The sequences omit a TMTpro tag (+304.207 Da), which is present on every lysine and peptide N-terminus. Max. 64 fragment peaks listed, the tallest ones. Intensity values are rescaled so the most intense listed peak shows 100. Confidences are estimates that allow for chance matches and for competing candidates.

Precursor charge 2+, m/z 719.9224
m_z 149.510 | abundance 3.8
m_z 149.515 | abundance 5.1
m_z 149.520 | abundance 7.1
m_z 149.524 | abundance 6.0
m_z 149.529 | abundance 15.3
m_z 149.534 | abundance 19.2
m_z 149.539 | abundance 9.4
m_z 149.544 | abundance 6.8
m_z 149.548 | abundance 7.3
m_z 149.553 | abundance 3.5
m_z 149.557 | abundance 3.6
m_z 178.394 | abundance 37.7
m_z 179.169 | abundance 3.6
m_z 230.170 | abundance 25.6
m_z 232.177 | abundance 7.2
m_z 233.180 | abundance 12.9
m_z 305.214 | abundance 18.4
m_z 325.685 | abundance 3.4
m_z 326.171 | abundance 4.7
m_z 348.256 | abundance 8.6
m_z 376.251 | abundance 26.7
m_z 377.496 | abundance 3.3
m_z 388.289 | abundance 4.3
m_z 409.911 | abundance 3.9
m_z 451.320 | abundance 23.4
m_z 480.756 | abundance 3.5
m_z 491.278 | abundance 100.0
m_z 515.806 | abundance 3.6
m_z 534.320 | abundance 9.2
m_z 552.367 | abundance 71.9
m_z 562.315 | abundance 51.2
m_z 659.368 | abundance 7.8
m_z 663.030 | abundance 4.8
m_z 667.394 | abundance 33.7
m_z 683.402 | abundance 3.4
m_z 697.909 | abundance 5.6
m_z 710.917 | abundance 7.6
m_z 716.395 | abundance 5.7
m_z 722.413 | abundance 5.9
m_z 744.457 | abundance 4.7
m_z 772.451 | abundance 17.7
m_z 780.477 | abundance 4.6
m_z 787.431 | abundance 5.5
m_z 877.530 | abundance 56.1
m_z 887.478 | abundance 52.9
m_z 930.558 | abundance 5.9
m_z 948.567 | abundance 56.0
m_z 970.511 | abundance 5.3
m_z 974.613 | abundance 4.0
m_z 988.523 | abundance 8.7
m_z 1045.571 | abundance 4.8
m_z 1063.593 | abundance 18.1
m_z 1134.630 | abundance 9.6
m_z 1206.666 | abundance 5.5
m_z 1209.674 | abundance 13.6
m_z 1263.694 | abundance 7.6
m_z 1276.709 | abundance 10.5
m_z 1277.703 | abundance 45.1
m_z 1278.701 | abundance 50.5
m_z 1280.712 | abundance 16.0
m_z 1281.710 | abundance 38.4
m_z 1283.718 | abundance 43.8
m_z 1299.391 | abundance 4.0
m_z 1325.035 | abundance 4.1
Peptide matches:
1) ADAPIDTK - 0.99
Modified residues: only the fixed ones; Calculated monoisotopic mass: 1437.8324 Da; Matched intensity: 55%; Backbone bonds with an ion: 7 of 7; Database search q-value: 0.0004; From protein: Glycolipid 2-alpha-mannosyltransferase (KRE2, P27809); Species: Saccharomyces cerevisiae
Assigned peaks: whole tag = 305.214, int. PID = 326.171, a1 = 348.256, b1 = 376.251, y1 = 451.320, b2 = 491.278, a3 = 534.320, y2 = 552.367, b3 = 562.315, b4 = 659.368, y3 = 667.394, prec-H2O++ = 710.917, a5 = 744.457, b5 = 772.451, y4 = 780.477, y5 = 877.530, b6 = 887.478, y6-H2O = 930.558, y6 = 948.567, b7-H2O = 970.511, b7 = 988.523, y7 = 1063.593

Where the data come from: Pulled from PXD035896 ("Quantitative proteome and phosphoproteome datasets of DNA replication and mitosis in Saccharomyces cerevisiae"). Taxonomy: Saccharomyces cerevisiae. The sample: strain: W303; material: cells; genotype: wild type; medium: YEPD (yeast extract, peptone, glucose); method: TMT isobaric labelling. Protease used: trypsin. Peptide fragmentation: HCD.